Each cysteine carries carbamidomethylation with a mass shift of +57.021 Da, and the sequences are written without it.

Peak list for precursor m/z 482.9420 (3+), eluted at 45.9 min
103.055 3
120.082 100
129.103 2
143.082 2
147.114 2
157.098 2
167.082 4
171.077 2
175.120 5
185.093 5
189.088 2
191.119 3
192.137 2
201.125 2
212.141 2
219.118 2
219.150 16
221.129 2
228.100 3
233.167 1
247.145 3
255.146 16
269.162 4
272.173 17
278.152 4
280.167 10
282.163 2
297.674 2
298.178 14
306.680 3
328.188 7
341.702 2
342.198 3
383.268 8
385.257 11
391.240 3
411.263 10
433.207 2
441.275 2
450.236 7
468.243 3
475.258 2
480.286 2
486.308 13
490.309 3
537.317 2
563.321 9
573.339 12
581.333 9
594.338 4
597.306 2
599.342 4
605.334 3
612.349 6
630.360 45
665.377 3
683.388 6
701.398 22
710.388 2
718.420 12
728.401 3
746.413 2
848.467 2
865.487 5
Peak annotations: [(120.082, "F immonium"), (157.098, "a2"), (167.082, "b2-H2O"), (171.077, "internal ST-H2O"), (175.120, "y1"), (185.093, "b2"), (189.088, "internal ST"), (201.125, "internal SL"), (255.146, "y2-NH3"), (272.173, "y2"), (280.167, "b3-H2O"), (298.178, "b3"), (306.680, "y6-H2O++"), (342.198, "y7-H2O++"), (383.268, "a4"), (385.257, "y3"), (411.263, "b4"), (475.258, "y9++"), (480.286, "b5-H2O"), (486.308, "y4"), (573.339, "y5"), (581.333, "b6-H2O"), (599.342, "b6"), (612.349, "y6-H2O"), (630.360, "y6"), (683.388, "y7-H2O"), (701.398, "y7"), (718.420, "a7"), (728.401, "b7-H2O"), (746.413, "b7"), (848.467, "y8")]
Shortlist:
1. PSLISTFAGSTIPR (0.50)
2. PSLISTFAGSTLPR (0.50)
Observed mass: 1445.804 Da

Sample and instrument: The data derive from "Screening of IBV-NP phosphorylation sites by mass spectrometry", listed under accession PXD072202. The study's record names Influenza B virus and Influenza B virus (B/Yamanashi/61/2008). Experimental condition: strain: B/Yamanashi/61/2008; extract: in-gel tryptic digest. Protein cleavage by trypsin. Measurements were performed with Q Exactive as the instrument.